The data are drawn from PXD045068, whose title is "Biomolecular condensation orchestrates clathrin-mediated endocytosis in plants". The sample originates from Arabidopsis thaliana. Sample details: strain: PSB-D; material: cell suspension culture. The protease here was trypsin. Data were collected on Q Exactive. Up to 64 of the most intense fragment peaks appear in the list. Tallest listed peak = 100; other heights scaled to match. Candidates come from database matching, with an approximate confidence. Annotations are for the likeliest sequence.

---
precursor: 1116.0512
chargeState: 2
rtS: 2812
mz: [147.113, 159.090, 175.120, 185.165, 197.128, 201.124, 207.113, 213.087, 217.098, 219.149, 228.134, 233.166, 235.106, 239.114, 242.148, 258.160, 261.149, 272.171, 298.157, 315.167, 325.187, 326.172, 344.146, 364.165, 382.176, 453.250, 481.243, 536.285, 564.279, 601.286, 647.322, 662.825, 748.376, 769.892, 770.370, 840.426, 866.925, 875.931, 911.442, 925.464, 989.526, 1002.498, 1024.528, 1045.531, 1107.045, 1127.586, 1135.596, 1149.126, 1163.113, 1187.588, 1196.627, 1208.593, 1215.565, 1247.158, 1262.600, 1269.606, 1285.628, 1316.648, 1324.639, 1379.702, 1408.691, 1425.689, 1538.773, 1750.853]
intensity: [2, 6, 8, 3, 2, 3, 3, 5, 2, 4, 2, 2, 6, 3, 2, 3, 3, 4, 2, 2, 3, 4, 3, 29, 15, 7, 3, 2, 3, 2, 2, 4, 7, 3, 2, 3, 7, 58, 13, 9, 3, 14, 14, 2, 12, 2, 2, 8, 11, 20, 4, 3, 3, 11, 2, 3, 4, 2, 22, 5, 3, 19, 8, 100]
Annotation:
175.12,y1 +R
647.32,y5
748.38,y6 +T
911.44,y7 +Y
1024.53,y8 +L
1187.59,y9 +Y
1324.64,y10 +H
662.83,y10^2
1425.69,y11 +T
1538.77,y12 +L
769.89,y12^2
1750.85,y14 +PD
875.93,y14^2
925.46,y15^2 +V
235.11,b2 +FS
382.18,b3 +F
481.24,b4 +V
866.93,y14-18^2
217.10,b2-18
364.17,b3-18
207.11,a2
453.25,a4
1107.05,p-18^2
197.13,int. VP
213.09,int. PD
239.11,int. TH
326.17,int. PDL
564.28,int. PDLTH
Putative peptide: FSFVPDLTHYLYTNNMLR, 0.99
Formula: C104H151N25O28S | Precursor error: -0.1 ppm | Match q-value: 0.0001 | Organism: Arabidopsis thaliana | Observed mass: 2230.088 Da | Stretches of unproven order: F1-S2, P5-D6, N14-L17